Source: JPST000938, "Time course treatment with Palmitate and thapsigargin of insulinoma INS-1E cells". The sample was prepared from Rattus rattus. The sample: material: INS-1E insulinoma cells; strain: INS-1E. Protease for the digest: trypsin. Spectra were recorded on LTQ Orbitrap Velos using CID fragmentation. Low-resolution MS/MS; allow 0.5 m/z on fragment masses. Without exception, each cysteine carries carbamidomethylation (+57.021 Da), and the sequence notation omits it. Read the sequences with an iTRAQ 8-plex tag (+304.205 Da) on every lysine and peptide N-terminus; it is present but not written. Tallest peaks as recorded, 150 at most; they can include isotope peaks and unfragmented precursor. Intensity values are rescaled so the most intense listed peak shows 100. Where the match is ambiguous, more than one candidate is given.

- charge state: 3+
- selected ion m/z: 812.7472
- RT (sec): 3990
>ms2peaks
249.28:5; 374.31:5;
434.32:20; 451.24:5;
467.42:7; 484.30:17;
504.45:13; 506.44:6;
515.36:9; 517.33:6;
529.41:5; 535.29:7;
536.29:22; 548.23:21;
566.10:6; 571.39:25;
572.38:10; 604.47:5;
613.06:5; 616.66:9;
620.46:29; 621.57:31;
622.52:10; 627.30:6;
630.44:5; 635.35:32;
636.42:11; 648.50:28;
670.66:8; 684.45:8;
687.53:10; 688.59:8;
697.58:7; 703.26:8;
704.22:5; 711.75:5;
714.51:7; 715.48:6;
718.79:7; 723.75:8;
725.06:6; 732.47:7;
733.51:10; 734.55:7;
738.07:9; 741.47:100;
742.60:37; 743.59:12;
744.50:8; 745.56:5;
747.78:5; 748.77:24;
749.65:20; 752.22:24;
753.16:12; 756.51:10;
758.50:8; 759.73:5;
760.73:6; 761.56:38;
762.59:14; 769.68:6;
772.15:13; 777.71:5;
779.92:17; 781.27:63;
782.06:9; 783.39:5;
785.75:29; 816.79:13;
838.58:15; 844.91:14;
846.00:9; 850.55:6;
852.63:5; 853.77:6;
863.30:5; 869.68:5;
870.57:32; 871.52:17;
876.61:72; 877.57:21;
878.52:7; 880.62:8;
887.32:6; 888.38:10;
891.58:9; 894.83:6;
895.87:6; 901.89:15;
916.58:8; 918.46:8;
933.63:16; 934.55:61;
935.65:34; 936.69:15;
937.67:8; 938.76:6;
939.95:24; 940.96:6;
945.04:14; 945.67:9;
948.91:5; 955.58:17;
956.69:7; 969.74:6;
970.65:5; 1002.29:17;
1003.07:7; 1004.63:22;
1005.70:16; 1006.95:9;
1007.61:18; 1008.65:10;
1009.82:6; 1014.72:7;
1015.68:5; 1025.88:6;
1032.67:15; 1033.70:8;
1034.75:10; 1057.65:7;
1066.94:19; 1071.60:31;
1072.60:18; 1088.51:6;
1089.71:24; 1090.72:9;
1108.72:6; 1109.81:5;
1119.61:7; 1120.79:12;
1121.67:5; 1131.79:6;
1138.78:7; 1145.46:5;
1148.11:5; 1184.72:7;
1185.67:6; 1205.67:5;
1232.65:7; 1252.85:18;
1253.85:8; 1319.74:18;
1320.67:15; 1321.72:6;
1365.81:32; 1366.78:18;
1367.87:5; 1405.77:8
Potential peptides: {"ETLLN[Deamidated]GVGYLHEGLSPM[Oxidation]ER": "favoured", "ETLLN[Deamidated]GVGYLHEGLSP[Oxidation]MER": "outside chance"}
From protein: U5 small nuclear ribonucleoprotein 200 kDa helicase (Snrnp200, F1LNJ2)
Fragment matches for the leading candidate: y3 = 451.24; y4 = 548.23; y5 = 635.35; y8 = 934.55; y9 = 1071.60; y9(2+) = 536.29; y10 = 1184.72; y12(2+) = 703.26; y14(2+) = 781.27; y15(2+) = 838.58; y18(2+) = 1002.29; b1 = 434.32; b3 = 648.50; b4 = 761.56; b5 = 876.61; b6 = 933.63; b7 = 1032.67; b8 = 1089.71; b9 = 1252.85; b10 = 1365.81; b11(2+) = 752.22; b12(2+) = 816.79; b14(2+) = 901.89; b15(2+) = 945.04; b18(2+) = 1131.79; b3-H2O = 630.44; a3 = 620.46; b6-NH3 or y8-H2O = 916.58; y5 M+1 = 636.42; b4 M+1 = 762.59; b5 M+1 = 877.57; y8 M+1 = 935.65; b7 M+1 = 1033.70; y9 M+1 = 1072.60; b8 M+1 = 1090.72; y10 M+1 = 1185.67; b9 M+1 = 1253.85; b10 M+1 = 1366.78